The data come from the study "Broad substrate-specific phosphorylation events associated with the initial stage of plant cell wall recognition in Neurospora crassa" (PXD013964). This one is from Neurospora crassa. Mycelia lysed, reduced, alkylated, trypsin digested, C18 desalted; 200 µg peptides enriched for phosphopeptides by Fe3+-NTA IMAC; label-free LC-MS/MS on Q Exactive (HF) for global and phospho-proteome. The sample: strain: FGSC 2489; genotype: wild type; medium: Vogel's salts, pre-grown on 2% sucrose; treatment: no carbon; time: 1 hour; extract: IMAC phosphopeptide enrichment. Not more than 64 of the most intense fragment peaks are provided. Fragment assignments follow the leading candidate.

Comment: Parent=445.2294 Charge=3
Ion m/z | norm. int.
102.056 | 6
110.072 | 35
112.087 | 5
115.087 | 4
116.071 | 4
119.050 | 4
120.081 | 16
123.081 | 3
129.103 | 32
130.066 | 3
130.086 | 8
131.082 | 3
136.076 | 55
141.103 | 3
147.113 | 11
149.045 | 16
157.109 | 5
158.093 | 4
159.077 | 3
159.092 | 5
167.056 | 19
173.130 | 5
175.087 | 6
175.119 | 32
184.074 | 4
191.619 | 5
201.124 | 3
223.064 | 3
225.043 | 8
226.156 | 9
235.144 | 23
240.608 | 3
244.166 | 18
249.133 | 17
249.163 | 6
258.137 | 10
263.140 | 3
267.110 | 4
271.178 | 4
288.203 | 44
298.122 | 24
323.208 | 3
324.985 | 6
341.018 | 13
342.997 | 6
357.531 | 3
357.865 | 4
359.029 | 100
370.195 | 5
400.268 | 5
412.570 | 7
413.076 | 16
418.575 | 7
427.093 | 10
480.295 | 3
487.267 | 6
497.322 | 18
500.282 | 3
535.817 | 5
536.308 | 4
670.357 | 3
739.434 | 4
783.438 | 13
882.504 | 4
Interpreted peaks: 175.12: y1 | 400.27: y3 | 497.32: y4 | 249.16: y4++ | 157.11: b2++ | 240.61: b3++ | 298.12: b4++ | 158.09: y1-NH3 | 480.30: y4-NH3 | 191.62: b3-H3PO4++ | 249.13: b4-H3PO4++ | 370.20: b6-H3PO4++ | 412.57: precursor-H3PO4+++ | 102.06: imm(E) | 112.09: imm(R-NH3)
Candidate: RRS[Phospho]DLEPPKR
Confidence: 99%
Mods: phosphorylation on S3
Formula: C52H93N20O19P
Monoisotopic mass: 1332.6663 Da
Explained intensity: 20%
Bonds covered: 6 of 9
Neutral mass: 1332.666 Da
Order not shown by the fragments: L5-E6, P8-K9